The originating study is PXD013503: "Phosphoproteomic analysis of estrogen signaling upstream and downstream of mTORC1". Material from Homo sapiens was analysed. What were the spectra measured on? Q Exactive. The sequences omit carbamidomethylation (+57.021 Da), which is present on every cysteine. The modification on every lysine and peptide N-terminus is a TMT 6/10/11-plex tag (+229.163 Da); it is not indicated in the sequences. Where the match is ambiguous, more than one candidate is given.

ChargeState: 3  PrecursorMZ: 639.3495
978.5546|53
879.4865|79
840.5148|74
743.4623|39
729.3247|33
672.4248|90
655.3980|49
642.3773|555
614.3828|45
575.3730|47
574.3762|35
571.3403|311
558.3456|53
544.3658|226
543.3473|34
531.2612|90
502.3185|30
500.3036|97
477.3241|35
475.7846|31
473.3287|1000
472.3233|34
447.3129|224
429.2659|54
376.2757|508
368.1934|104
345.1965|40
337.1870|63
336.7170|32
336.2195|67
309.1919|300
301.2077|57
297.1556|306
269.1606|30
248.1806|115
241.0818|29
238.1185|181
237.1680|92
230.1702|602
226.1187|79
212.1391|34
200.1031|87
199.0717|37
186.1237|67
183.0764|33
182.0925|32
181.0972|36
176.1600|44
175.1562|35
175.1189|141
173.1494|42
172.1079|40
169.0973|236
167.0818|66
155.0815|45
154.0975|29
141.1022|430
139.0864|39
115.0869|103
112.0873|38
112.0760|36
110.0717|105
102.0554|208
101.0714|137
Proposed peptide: AQAAAPAS[Phospho]VPAQAPK (99%)
Error: -3.5 ppm; Bonds covered: 11 of 14
Fragment annotation: y2 (473.3287), whole tag (230.1702), b5 (642.3773), y1 (376.2757), int(AP-CO) (141.1022), b4 (571.3403), int(PAQ) (297.1556), int(AP) (169.0973), y3 (544.3658), Q immonium (101.0714), int(PAQA) (368.1934), b3 (500.3036), y2 2+ (237.1680), y4 (672.4248), int(QA) (200.1031), b8-H3PO4 (879.4865), y6 (840.5148), b1 (301.2077), b2 (429.2659), b9-H3PO4 (978.5546), y4-NH3 (655.3980), a5 (614.3828), int(QA-CO) (172.1079), y5 (743.4623), a4 (543.3473), y4 2+ (336.7170)